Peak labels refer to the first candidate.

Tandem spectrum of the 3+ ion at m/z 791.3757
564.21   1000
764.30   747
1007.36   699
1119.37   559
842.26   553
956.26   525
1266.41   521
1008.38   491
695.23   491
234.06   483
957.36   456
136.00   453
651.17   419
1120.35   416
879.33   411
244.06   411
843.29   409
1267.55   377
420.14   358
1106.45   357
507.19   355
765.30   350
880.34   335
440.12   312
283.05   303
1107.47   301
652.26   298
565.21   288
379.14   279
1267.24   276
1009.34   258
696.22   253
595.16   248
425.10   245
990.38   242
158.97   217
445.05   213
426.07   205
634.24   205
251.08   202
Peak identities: immonium Y at 136.00, immonium W at 158.97, y2 at 234.06, b2 at 251.08, b3 at 379.14, y3 at 420.14, b8(2+) at 440.12, y4 at 507.19, y5 at 564.21, y5 iso1 at 565.21, b6-NH3 or y10(2+) at 634.24, b6 at 651.17, y6 at 695.23, y6 iso1 at 696.22, b7 at 764.30, b7 iso1 at 765.30, y7 at 842.26, b8 at 879.33, y8 at 956.26, b9-NH3 at 990.38, b9 at 1007.36, b9 iso1 at 1008.38, b10 at 1106.45, b10 iso1 at 1107.47, y9 at 1119.37, y9 iso1 at 1120.35, y10 at 1266.41, y10 iso1 at 1267.24
Match: LHQNTGLDQVFYNFMGSWSK
Est. probability: 99%
Alternatives: none close
PTMs: none | Elemental formula: C108H154N28O31S | Monoisotopic mass: 2371.1056 Da | Explained intensity: 76% | Backbone bonds with an ion: 15 of 19 | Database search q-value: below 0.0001 | Organism: Trichodesmium erythraeum | Neutral mass: 2371.105 Da

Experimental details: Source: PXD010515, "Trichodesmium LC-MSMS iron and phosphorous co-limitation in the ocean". The sample under study is from Trichodesmium erythraeum IMS101. Conditions of this sample: strain: IMS101. Proteins were cut into peptides with trypsin. Spectra were acquired on Orbitrap Fusion. Expect fragment mass errors of up to 0.5 m/z.